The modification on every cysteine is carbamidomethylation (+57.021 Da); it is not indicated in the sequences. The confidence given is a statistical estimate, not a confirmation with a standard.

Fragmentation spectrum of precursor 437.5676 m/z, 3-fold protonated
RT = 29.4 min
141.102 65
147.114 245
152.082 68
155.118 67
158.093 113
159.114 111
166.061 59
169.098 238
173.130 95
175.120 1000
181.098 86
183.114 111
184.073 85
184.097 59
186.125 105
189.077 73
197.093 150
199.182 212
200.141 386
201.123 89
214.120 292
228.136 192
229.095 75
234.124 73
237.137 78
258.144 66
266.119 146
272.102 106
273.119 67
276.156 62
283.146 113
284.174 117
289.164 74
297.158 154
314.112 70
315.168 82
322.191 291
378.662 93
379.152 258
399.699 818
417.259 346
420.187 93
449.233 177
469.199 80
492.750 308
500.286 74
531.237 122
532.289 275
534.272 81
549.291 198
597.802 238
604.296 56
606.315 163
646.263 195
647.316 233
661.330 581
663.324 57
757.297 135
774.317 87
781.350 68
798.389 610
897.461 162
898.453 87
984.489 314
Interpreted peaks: 175.12 [y1+], 289.16 [y2+], 417.26 [y3+], 532.29 [y4+], 661.33 [y5+], 798.39 [y6+], 399.70 [y6++], 897.46 [y7+], 449.23 [y7++], 984.49 [y8+], 492.75 [y8++], 549.29 [y9++], 606.32 [y10++], 214.12 [b2+], 158.09 [y1-NH3+], 597.80 [y10-NH3++], 197.09 [b2-NH3+], 186.13 [a2+], 173.13 [int. LS-CO], 183.11 [int. LS-H2O], 200.14 [int. NL-CO], 201.12 [int. LS], 228.14 [int. NL], 237.14 [int. VH], 297.16 [int. NLS-H2O], 315.17 [int. NLS]
Shortlist:
1. VNLSVHEDKNR - 0.99
Mods: none; Monoisotopic mass: 1309.6739 Da; Mass error: +5.4 ppm; Intensity explained: 62%; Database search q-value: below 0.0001; Order taken from the database: none

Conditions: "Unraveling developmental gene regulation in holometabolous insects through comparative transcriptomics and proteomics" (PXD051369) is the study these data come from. In terms of species, the sample is from Bombyx mori. Experimental condition: material: whole animal; time: egg, freshly laid (white); stage: egg. Protein digestion was performed with trypsin. Instrument: Orbitrap Exploris 480; fragmentation: HCD.